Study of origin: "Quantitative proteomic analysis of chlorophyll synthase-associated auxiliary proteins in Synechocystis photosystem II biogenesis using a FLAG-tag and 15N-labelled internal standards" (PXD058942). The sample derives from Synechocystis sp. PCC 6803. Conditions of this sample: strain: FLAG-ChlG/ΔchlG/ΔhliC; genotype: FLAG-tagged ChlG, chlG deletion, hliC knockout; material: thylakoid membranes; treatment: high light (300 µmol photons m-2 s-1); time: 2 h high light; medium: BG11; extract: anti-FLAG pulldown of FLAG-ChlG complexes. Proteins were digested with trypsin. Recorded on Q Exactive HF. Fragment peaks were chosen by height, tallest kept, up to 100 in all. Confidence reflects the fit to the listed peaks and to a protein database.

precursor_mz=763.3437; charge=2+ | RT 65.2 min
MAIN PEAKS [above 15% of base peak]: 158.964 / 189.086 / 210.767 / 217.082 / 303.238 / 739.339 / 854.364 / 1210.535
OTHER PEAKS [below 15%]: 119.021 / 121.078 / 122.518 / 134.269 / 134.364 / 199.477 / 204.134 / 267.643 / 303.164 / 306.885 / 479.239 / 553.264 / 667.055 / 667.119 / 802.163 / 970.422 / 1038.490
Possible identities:
* SEVGDALDWFSDGK [99%]
Monoisotopic mass: 1524.6733 Da
Precursor error: -0.3 ppm
Cleavages seen: 7 of 13
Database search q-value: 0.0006
Protein match: Putative methyl-accepting chemotaxis protein sll0041 (sll0041, Q55445)
Position in protein: 57-70
Peak annotations:
| m/z | ion |
|---|---|
| 204.13 | y2 |
| 553.26 | y5 |
| 739.34 | y6 |
| 854.36 | y7 |
| 1038.49 | y9 |
| 1210.54 | y11 |
| 217.08 | b2 |
| 189.09 | a2 |